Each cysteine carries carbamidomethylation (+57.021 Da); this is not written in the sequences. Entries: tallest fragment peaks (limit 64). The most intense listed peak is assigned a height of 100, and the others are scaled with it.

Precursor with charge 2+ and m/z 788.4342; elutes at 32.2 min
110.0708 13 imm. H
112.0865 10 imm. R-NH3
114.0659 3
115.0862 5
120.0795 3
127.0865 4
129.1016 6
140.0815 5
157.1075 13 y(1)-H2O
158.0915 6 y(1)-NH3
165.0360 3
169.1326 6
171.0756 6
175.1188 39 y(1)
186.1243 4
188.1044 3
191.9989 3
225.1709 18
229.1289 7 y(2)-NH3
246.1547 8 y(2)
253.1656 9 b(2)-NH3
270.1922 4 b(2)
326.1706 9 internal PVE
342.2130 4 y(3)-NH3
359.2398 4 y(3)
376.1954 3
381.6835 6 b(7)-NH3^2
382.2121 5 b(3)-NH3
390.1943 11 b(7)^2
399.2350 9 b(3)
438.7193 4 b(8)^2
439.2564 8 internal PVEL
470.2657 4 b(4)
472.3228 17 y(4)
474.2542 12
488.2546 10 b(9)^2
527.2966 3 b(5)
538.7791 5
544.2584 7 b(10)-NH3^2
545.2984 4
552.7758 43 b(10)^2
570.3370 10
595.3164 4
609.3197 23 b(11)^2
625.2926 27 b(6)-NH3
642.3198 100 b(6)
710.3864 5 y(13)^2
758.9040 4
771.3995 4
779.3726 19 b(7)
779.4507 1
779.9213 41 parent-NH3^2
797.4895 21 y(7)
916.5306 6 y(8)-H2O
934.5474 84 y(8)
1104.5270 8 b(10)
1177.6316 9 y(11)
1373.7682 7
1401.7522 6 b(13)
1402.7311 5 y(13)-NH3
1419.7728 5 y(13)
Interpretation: RLEAGDHPVELLAR
How sure: 99%
Lower-ranked matches: nothing close
Mods: none
Precursor mass error: +0.6 ppm
Intensity explained: 83%
Cleavages seen: 13 of 13
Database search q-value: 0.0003
Source protein: SPARC (Sparc, P16975)
Protein positions: 203-216
Observed mass: 1574.854 Da

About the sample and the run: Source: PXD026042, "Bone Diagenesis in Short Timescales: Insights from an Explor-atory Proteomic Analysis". The sample was taken from Rattus rattus. Exploratory bottom-up proteomics of rat limb bones to see how post-mortem conditions affect bone protein decay over short forensic timescales. Whole carcasses and excised fleshed limbs were exposed on a plastic surface, and defleshed bones were buried in soil. Samples were retrieved at intervals over 28 weeks, with 0-week controls. Sample conditions: material: limb bone; extract: acid-insoluble guanidine hydrochloride extract. Peptides were generated by digestion with trypsin. Source instrument: Q Exactive HF.